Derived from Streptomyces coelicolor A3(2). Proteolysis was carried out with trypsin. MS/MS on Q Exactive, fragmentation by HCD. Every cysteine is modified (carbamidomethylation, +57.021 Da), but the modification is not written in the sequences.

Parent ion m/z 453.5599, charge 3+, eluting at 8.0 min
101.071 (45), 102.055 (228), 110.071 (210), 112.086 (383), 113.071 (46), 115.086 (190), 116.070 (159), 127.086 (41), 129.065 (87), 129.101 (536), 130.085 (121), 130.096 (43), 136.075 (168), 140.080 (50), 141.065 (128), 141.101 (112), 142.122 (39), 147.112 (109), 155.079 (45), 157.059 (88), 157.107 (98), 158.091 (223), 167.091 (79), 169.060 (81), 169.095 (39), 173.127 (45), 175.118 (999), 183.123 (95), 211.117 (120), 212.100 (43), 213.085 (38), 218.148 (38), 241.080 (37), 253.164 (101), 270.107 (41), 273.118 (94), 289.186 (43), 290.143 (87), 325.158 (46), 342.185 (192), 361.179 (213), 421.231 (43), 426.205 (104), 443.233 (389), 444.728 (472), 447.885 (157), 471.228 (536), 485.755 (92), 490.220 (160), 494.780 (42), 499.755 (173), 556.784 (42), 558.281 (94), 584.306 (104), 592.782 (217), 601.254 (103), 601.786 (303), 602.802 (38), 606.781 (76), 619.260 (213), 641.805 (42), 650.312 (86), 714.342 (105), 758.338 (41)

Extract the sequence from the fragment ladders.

The precursor at m/z 453.5599 with charge 3+ has a neutral mass of 1357.658 Da.

Starting from water plus a proton (19.018), the y series reads from the C-terminus:
y1 175.118: +156.100 = R
y2 290.143: +115.025 = D
y3 361.179: +71.036 = A
y4 490.220: +129.041 = E
y5 619.260: +129.040 = E
Difference between MH+ and the last y ion: 739.41 = an unread stretch

The b series goes from the N-terminus, and its starting value is a proton (1.007):
b(n) 342.185: +341.178 = an unread stretch
b(n) 471.228: +129.043 = E
b(n) 584.306: +113.078 = L/I

Joining the ladders at b 584.306 and y 619.260: 156.11 = R

Sequence with mass gaps: [341.178]ELREEADR. Each L may be isoleucine.

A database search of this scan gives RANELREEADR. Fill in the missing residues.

341.178 Da is RAN, whose residues add up to 341.181.
Peptide mass: 1357.670 Da (calculated).

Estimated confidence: 0.99
Marked peaks:
102.055	immonium E
112.086	immonium R-NH3
157.107	y1-H2O
158.091	y1-NH3
175.118	y1
211.117	b2-NH3
273.118	y2-NH3
290.143	y2
325.158	b3-NH3
342.185	b3
361.179	y3
443.233	a4
444.728	y7++
447.885	prec-NH3+++
471.228	b4
490.220	y4
499.755	b8++
584.306	b5
592.782	b10++
601.254	y5-H2O
601.786	y10++
619.260	y5
758.338	y6-NH3